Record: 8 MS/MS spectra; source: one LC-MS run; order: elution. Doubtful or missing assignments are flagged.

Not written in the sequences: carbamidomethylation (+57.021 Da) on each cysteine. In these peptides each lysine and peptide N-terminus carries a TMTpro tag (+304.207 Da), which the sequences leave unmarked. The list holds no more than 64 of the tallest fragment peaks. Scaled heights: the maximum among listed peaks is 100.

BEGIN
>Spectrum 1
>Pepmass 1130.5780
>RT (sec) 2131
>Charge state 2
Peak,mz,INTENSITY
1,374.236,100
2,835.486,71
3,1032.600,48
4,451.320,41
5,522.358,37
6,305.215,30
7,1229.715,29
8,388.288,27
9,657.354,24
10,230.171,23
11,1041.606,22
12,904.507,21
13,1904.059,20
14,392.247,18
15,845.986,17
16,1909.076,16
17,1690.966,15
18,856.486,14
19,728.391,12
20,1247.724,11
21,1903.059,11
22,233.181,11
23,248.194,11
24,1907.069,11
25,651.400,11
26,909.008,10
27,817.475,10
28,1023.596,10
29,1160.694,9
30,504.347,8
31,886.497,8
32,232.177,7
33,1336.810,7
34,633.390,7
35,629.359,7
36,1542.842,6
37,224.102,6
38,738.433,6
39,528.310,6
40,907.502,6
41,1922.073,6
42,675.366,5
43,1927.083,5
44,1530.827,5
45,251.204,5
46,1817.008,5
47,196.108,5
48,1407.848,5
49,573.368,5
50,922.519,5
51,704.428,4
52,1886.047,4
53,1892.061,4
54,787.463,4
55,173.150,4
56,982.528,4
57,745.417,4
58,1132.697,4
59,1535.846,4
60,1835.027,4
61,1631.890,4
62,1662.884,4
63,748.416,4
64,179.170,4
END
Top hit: S[Phospho]PGEAKS[Phospho]PSEAK
Posterior probability: 98%
Alternative assignments: -
Calculated monoisotopic mass: 2259.1371 Da
Measured neutral mass: 2259.141 Da
Residues whose order the peaks leave open: S1-S7
Matched peaks:
m/z 305.215: intact tag
m/z 451.320: y1
m/z 504.347: y2-H2O
m/z 522.358: y2
m/z 528.310: b3-H3PO4
m/z 633.390: y3-H2O
m/z 651.400: y3
m/z 657.354: b4-H3PO4
m/z 704.428: y8-H3PO4 2+
m/z 728.391: b5-H3PO4
m/z 738.433: y4
m/z 787.463: internal-PGEAK
m/z 817.475: y5-H2O
m/z 835.486: y5
m/z 845.986: y11-H3PO4 2+
m/z 904.507: y6-H3PO4
m/z 1160.694: b6-H3PO4
m/z 1336.810: y7-H3PO4
m/z 1407.848: y8-H3PO4
m/z 1690.966: y11-H3PO4

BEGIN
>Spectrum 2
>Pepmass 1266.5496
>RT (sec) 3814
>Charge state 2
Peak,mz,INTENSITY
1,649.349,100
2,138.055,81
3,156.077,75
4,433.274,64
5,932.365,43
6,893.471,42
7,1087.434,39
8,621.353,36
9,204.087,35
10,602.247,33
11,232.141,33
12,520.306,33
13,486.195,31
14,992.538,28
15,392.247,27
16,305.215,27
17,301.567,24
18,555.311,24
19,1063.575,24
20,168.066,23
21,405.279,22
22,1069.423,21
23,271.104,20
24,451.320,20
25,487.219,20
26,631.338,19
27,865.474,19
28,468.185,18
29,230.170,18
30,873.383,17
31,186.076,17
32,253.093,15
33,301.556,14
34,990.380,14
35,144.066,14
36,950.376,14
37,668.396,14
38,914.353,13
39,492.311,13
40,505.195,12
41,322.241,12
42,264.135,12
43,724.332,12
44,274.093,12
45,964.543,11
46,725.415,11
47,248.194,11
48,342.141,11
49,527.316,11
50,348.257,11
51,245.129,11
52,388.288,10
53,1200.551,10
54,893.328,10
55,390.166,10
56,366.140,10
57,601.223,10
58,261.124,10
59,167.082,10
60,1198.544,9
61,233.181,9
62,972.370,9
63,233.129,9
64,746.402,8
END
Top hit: QSEPFVASQS[Phospho]PPYEDGSADH
Posterior probability: 85%
Alternative assignments: QSEPFVAS[Phospho]QSPPYEDGSADH 15%
The fragments leave the site open.
Calculated monoisotopic mass: 2531.0814 Da
Measured neutral mass: 2531.085 Da
Residues whose order the peaks leave open: S8-S10, Y13-E14, G16-S17
Matched peaks for the first candidate:
m/z 156.077: y1
m/z 233.129: internal-PY-CO
m/z 245.129: internal-PF
m/z 253.093: y2-H2O
m/z 261.124: internal-PY
m/z 271.104: y2
m/z 305.215: intact tag
m/z 342.141: y3
m/z 390.166: internal-PYE
m/z 405.279: a1
m/z 433.274: b1
m/z 468.185: y5-H2O
m/z 486.195: y5
m/z 487.219: internal-PPYE
m/z 492.311: a2
m/z 505.195: internal-PYED
m/z 520.306: b2
m/z 601.223: y6
m/z 602.247: internal-PPYED
m/z 621.353: a3
m/z 631.338: b3-H2O
m/z 649.349: b3
m/z 746.402: b4
m/z 865.474: a5
m/z 893.328: y8
m/z 893.471: b5
m/z 964.543: a6
m/z 972.370: y9-H2O
m/z 990.380: y9
m/z 992.538: b6
m/z 1063.575: b7
m/z 1069.423: y10-H2O
m/z 1087.434: y10

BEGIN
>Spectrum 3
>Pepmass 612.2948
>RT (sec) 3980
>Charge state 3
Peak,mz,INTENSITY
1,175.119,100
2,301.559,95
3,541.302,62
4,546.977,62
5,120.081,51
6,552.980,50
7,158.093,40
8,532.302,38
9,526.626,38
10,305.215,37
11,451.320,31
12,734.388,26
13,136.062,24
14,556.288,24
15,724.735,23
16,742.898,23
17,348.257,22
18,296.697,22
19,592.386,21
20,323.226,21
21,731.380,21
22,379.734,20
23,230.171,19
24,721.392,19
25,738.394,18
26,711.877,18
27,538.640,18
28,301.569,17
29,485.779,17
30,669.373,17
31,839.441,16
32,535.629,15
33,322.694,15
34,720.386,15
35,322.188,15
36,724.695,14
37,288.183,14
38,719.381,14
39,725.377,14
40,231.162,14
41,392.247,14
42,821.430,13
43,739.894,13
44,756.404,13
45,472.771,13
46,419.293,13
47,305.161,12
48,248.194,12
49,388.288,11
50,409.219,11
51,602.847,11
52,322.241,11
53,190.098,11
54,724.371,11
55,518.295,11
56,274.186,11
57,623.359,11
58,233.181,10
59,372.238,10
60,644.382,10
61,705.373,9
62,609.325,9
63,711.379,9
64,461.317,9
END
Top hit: RNS[Phospho]RT[Phospho]SLFSFR
Posterior probability: 70%
Alternative assignments: RNS[Phospho]RTS[Phospho]LFSFR 30%
The fragments leave the site open.
Measured neutral mass: 1833.863 Da
Matched peaks for the first candidate:
m/z 120.081: F immonium
m/z 158.093: y1-NH3
m/z 175.119: y1
m/z 231.162: b1 2+
m/z 288.183: b2 2+
m/z 305.161: y2-NH3
m/z 305.215: intact tag
m/z 322.188: y2
m/z 322.694: b3-H3PO4 2+
m/z 409.219: y3
m/z 461.317: b1
m/z 556.288: y4
m/z 644.382: b3-H3PO4
m/z 669.373: y5
m/z 738.394: y6-H2O
m/z 756.404: y6
m/z 839.441: y7-H3PO4

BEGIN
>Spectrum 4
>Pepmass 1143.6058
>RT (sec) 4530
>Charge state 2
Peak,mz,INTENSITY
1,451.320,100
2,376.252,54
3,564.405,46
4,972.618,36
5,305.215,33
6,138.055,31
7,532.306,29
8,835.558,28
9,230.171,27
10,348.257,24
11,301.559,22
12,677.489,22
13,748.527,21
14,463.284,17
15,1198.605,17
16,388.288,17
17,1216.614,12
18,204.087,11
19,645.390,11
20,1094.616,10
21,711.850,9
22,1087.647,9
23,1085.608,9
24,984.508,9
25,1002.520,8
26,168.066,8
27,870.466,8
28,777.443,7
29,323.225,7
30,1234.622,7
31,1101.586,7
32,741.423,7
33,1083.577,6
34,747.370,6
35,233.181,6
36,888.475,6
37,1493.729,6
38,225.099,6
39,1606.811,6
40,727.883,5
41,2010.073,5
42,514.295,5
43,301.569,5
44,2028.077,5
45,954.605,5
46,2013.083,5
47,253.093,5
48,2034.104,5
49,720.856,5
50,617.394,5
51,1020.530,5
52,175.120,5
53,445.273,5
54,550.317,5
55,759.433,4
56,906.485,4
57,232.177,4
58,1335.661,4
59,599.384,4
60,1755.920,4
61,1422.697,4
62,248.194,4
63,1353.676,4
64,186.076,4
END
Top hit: ASS[Phospho]LNENVDHSALLK
Posterior probability: 95%
Alternative assignments: -
Calculated monoisotopic mass: 2285.1914 Da
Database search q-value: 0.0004
Measured neutral mass: 2285.197 Da
Residues whose order the peaks leave open: S3-V8
Matched peaks:
m/z 225.099: internal-HS
m/z 253.093: internal-DH
m/z 305.215: intact tag
m/z 348.257: a1
m/z 376.252: b1
m/z 445.273: b2-H2O
m/z 451.320: y1
m/z 463.284: b2
m/z 532.306: b3-H3PO4
m/z 564.405: y2
m/z 645.390: b4-H3PO4
m/z 677.489: y3
m/z 720.856: b11-H3PO4 2+
m/z 748.527: y4
m/z 759.433: b5-H3PO4
m/z 835.558: y5
m/z 888.475: b6-H3PO4
m/z 954.605: y6-H2O
m/z 972.618: y6
m/z 1002.520: b7-H3PO4
m/z 1087.647: y7
m/z 1094.616: precursor-H3PO4 2+
m/z 1101.586: b8-H3PO4
m/z 1216.614: b9-H3PO4
m/z 1353.676: b10-H3PO4

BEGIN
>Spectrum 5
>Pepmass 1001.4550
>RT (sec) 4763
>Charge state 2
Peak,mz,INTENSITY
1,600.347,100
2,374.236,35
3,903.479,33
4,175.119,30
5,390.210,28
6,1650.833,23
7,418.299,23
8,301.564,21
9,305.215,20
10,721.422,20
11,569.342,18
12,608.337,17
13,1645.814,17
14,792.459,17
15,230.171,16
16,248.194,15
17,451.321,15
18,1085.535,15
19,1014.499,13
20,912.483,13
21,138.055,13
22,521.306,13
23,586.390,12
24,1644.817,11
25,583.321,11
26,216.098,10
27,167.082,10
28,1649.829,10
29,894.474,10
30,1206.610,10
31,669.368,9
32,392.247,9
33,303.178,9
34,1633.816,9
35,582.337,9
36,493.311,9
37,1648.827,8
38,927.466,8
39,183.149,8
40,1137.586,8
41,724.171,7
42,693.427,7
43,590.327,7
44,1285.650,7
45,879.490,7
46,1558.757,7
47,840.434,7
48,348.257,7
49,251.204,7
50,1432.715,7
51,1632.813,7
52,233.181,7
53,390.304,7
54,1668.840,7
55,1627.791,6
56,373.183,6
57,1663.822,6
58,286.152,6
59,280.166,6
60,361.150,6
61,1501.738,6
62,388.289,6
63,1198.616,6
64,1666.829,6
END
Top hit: S[Phospho]FSLASSGNS[Phospho]PISQR
Posterior probability: 98%
Alternative assignments: -
Calculated monoisotopic mass: 2000.8930 Da
Measured neutral mass: 2000.895 Da
Residues whose order the peaks leave open: S1-S10, P11-I12
Matched peaks:
m/z 175.119: y1
m/z 216.098: internal-SQ
m/z 286.152: y2-NH3
m/z 303.178: y2
m/z 305.215: intact tag
m/z 373.183: y3-NH3
m/z 390.210: y3
m/z 521.306: b2-H3PO4
m/z 582.337: y5-H2O
m/z 583.321: y5-NH3
m/z 600.347: y5
m/z 608.337: b3-H3PO4
m/z 669.368: y6-H3PO4
m/z 721.422: b4-H3PO4
m/z 792.459: b5-H3PO4
m/z 840.434: y8-H3PO4
m/z 879.490: b6-H3PO4
m/z 927.466: y9-H3PO4
m/z 1014.499: y10-H3PO4
m/z 1085.535: y11-H3PO4
m/z 1137.586: b9-H3PO4
m/z 1198.616: y12-H3PO4
m/z 1285.650: y13-H3PO4
m/z 1432.715: y14-H3PO4

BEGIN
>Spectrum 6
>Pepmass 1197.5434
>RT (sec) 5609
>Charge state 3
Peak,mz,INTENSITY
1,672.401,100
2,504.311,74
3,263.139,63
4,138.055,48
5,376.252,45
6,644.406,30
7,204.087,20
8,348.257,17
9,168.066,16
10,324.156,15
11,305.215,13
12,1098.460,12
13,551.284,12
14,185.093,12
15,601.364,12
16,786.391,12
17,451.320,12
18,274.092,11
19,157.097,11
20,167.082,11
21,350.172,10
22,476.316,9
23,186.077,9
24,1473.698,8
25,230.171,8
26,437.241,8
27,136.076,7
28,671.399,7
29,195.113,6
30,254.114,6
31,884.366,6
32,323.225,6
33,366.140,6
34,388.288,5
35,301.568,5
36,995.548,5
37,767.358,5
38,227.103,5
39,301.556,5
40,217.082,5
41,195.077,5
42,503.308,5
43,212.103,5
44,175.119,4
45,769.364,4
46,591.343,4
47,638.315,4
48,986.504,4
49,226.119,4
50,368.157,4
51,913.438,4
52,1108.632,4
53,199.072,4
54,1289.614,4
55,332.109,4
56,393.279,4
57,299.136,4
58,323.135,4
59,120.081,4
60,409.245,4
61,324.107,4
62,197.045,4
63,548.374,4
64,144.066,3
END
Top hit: AQPAPPELNSESEDYSPSSSETVRS[Phospho]PNSPF
Posterior probability: 80%
Alternative assignments: AQPAPPELNSESEDYSPSSSETVRSPNS[Phospho]PF 10%
The fragments leave the site open.
Measured neutral mass: 3589.608 Da
Matched peaks for the first candidate:
m/z 120.081: F immonium
m/z 136.076: Y immonium
m/z 157.097: internal-SP-CO
m/z 167.082: internal-SP-H2O
m/z 185.093: internal-SP
m/z 195.113: internal-PP
m/z 199.072: internal-SE-H2O
m/z 212.103: internal-PN
m/z 217.082: internal-SE
m/z 226.119: internal-QP
m/z 227.103: internal-PE
m/z 263.139: y2
m/z 299.136: internal-PNS
m/z 305.215: intact tag
m/z 324.107: internal-RS[Phospho]
m/z 324.156: internal-PPE
m/z 332.109: internal-SED
m/z 348.257: a1
m/z 350.172: y3
m/z 376.252: b1
m/z 437.241: internal-PPEL
m/z 476.316: a2
m/z 504.311: b2
m/z 551.284: internal-PPELN
m/z 601.364: b3
m/z 638.315: internal-PPELNS
m/z 644.406: a4
m/z 672.401: b4
m/z 786.391: y7-H3PO4
m/z 884.366: y7
m/z 986.504: y9-H3PO4
m/z 995.548: b7
m/z 1108.632: b8
m/z 1289.614: y12-H3PO4
m/z 1473.698: y14-H3PO4

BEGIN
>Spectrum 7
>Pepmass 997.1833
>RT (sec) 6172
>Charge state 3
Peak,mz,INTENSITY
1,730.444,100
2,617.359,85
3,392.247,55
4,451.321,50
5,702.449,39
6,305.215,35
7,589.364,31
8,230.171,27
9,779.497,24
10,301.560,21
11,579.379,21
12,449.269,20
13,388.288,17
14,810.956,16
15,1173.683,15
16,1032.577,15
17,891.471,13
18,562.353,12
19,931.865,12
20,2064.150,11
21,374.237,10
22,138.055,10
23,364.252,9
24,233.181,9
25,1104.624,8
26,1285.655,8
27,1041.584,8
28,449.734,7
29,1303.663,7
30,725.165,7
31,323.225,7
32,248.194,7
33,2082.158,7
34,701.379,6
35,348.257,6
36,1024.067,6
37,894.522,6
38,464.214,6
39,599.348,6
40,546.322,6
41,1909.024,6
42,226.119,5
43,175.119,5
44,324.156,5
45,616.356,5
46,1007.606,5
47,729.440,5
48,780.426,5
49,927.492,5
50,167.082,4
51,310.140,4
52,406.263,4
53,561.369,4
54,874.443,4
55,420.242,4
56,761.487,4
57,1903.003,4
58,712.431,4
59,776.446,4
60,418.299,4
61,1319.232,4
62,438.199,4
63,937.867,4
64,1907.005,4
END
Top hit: SGPALPPEGTLARS[Phospho]PS[Phospho]IDSIQK
Posterior probability: 98%
Alternative assignments: -
Calculated monoisotopic mass: 2988.5220 Da
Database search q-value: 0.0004
Measured neutral mass: 2988.528 Da
Residues whose order the peaks leave open: P6-R13, S14-S16, S19-I20
Matched peaks:
m/z 226.119: internal-GPA
m/z 305.215: intact tag
m/z 324.156: internal-PPE
m/z 364.252: a1
m/z 392.247: b1
m/z 449.269: b2
m/z 451.321: y1
m/z 546.322: b3
m/z 561.369: y2-H2O
m/z 562.353: y2-NH3
m/z 579.379: y2
m/z 589.364: a4
m/z 599.348: b4-H2O
m/z 617.359: b4
m/z 702.449: a5
m/z 712.431: b5-H2O
m/z 730.444: b5
m/z 761.487: y4-H2O
m/z 776.446: b13 2+
m/z 779.497: y4
m/z 810.956: b14-H3PO4 2+
m/z 891.471: y13-H3PO4 2+
m/z 894.522: y5
m/z 1007.606: y6
m/z 1173.683: y8-H3PO4

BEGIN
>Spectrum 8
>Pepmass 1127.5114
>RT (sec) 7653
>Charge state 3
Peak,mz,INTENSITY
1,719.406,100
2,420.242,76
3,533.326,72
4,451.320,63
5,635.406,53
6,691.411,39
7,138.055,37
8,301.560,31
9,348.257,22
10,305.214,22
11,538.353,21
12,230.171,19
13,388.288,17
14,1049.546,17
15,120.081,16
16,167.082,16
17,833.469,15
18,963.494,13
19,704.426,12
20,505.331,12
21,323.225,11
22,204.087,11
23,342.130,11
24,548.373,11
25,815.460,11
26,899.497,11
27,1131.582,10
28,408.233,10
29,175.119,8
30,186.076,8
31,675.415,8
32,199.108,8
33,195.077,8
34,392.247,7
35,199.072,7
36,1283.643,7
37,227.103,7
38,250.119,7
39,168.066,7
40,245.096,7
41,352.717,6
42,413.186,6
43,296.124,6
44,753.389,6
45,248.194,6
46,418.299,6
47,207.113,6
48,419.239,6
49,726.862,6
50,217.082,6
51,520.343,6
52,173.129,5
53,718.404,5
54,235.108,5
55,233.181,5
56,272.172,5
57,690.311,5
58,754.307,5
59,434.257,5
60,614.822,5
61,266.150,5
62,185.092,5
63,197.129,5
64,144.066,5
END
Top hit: DLWPM[Oxidation]VS[Phospho]PEDTQSLSFSEES[Phospho]PSK
Posterior probability: 98%
Alternative assignments: -
Calculated monoisotopic mass: 3379.5105 Da
Measured neutral mass: 3379.512 Da
Residues whose order the peaks leave open: P4-M5, V6-S20
Matched peaks:
m/z 120.081: F immonium
m/z 167.082: internal-PS-H2O
m/z 185.092: internal-PS
m/z 199.072: internal-DT-H2O
m/z 199.108: internal-PE-CO
m/z 207.113: internal-SF-CO
m/z 217.082: internal-DT
m/z 227.103: internal-PE
m/z 235.108: internal-SF
m/z 245.096: internal-PM[Oxidation]
m/z 305.214: intact tag
m/z 342.130: internal-PED
m/z 352.717: y4-H3PO4 2+
m/z 392.247: a1
m/z 420.242: b1
m/z 451.320: y1
m/z 505.331: a2
m/z 520.343: y2-H2O
m/z 533.326: b2
m/z 538.353: y2
m/z 635.406: y3
m/z 691.411: a3
m/z 704.426: y4-H3PO4
m/z 719.406: b3
m/z 833.469: y5-H3PO4
m/z 899.497: b5-CH4SO
m/z 963.494: b5
m/z 1049.546: y7-H3PO4
m/z 1131.582: b7-H3PO4
m/z 1283.643: y9-H3PO4

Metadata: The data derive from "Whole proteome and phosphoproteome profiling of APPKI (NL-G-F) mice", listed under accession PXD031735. The sample was obtained from Mus musculus. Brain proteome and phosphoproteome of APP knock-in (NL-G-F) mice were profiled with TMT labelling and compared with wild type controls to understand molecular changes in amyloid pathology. Brains lysed, digested, labeled with 16 TMT tags and pooled; basic pH RP fractionation, 95% phosphopeptide enrichment and 5% whole proteome; nano-LC 2.5 h (proteome) or 4 h (phospho) gradient on Q Exactive HF. Sample conditions: material: brain. The enzyme used for digestion was trypsin. Tandem mass spectra were obtained on Q Exactive HF by means of HCD fragmentation.